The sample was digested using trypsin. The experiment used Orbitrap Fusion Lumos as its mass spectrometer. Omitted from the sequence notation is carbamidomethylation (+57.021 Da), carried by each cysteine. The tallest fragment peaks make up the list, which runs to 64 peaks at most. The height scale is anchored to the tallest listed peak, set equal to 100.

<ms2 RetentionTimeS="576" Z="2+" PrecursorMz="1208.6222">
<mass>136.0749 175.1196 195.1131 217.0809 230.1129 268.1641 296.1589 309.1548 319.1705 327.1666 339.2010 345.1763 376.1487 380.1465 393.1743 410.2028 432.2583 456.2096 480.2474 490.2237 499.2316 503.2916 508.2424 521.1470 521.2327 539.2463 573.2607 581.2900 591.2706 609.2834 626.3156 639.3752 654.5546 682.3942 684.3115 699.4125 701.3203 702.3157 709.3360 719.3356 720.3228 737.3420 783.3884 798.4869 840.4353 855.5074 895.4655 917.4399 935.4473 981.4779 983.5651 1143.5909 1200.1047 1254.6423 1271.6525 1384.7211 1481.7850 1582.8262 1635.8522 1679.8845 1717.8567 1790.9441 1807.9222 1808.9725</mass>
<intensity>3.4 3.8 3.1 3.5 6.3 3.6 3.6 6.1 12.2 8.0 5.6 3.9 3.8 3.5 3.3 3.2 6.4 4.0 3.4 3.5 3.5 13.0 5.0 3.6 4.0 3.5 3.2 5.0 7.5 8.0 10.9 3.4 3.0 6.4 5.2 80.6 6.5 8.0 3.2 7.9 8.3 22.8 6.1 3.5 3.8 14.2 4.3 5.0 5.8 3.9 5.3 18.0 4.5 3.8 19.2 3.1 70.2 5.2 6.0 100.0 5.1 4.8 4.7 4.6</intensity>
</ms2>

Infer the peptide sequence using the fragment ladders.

Neutral precursor mass: 2415.230 Da, from m/z 1208.6222 at charge 2+.

Here is the y series, read from the C-terminus and starting from water plus a proton (19.018):
y1 175.1196: +156.1018 = R
y3 319.1705: +144.0509 = a gap consistent with G + S
y4 432.2583: +113.0878 = L/I
y5 503.2916: +71.0333 = A
y7 699.4125: +196.1209 = a gap consistent with P + V
y8 798.4869: +99.0744 = V
y9 855.5074: +57.0205 = G
y10 983.5651: +128.0577 = Q
y11 1143.5909: +160.0258 = C(+57.02)
y12 1271.6525: +128.0616 = Q
y13 1384.7211: +113.0686 = L/I
y14 1481.7850: +97.0639 = P
y15 1582.8262: +101.0412 = T
y16 1679.8845: +97.0583 = P
Going from the last y ion to the whole peptide (MH+): 736.35 = unidentified residues

Starting from a proton (1.007), the b series reads from the N-terminus:
b? 345.1763: +344.1690 = unidentified residues
b? 508.2424: +163.0661 = Y
b? 609.2834: +101.0410 = T
b? 737.3420: +128.0586 = Q
b? 935.4473: +198.1053 = a gap consistent with P + T

Partial sequence: [344.1690 Da]YTQPTPLQCQGV[196.1209 Da]AL[144.0509 Da]R. Leu and Ile weigh the same, so both are written L.

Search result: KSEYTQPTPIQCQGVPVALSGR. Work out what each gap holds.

- KSE: calculated 344.170, observed 344.1690
- PV: calculated 196.121, observed 196.1209
- SG: calculated 144.053, observed 144.0509
Total: 2415.222 Da calculated, 2415.230 Da from the precursor.

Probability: 99%
Matched peaks: 136.0749 is imm(Y) | 175.1196 is y1 | 217.0809 is int. SE | 230.1129 is int. TQ | 268.1641 is int. PVA | 296.1589 is int. PTP | 319.1705 is y3 | 327.1666 is b3-H2O | 339.2010 is int. PIQ | 345.1763 is b3 | 380.1465 is int. SEY | 393.1743 is int. YTQ | 432.2583 is y4 | 480.2474 is a4 | 490.2237 is b4-H2O | 499.2316 is int. PIQC | 503.2916 is y5 | 508.2424 is b4 | 581.2900 is a5 | 591.2706 is b5-H2O | 609.2834 is b5 | 682.3942 is y7-NH3 | 684.3115 is int. PIQCQG | 699.4125 is y7 | 719.3356 is b6-H2O | 720.3228 is b6-NH3 | 737.3420 is b6 | 798.4869 is y8 | 840.4353 is y16(2+) | 855.5074 is y9 | 895.4655 is y17-H2O(2+) | 917.4399 is b8-H2O | 935.4473 is b8 | 983.5651 is y10 | 1143.5909 is y11 | 1200.1047 is precursor-NH3(2+) | 1254.6423 is y12-NH3 | 1271.6525 is y12 | 1384.7211 is y13 | 1481.7850 is y14 | 1582.8262 is y15 | 1679.8845 is y16 | 1790.9441 is y17-NH3 | 1807.9222 is y17